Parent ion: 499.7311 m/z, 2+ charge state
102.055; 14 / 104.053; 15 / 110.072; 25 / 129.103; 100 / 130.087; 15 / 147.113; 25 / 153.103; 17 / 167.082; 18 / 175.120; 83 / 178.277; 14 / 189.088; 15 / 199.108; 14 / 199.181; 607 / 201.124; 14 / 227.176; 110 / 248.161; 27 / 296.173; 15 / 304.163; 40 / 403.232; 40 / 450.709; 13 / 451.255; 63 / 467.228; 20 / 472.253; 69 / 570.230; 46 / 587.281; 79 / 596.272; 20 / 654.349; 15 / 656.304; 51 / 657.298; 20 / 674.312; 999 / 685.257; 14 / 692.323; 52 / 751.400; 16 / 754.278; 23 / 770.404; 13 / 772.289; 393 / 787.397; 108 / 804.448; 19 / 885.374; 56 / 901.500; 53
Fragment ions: [(175.120, "y1 +R"), (304.163, "y2 +E"), (403.232, "y3 +V"), (570.230, "y4 +S[+79.9663]"), (685.257, "y5 +D"), (772.289, "y6 +S"), (885.374, "y7 +I"), (227.176, "b2 +LI"), (472.253, "y4-H3PO4"), (587.281, "y5-H3PO4"), (674.312, "y6-H3PO4"), (754.278, "y6-H2O"), (787.397, "y7-H3PO4"), (199.181, "a2"), (201.124, "IS internal"), (102.055, "imm. E")]
Potential peptides:
1. LISDS[+79.9663]VER (99%)
PTMs: phosphorylation on S5
Precursor error: -0.5 ppm
Matched intensity: 80%
Backbone bonds with an ion: 7 of 7
Residues whose order the peaks leave open: none

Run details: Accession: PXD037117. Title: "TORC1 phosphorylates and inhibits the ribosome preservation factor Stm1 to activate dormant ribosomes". The study covers Saccharomyces cerevisiae and Homo sapiens. Recorded for this sample: extract: phosphopeptides (Fe(III)-IMAC enrichment). Measurements were performed with Orbitrap Fusion Lumos as the instrument.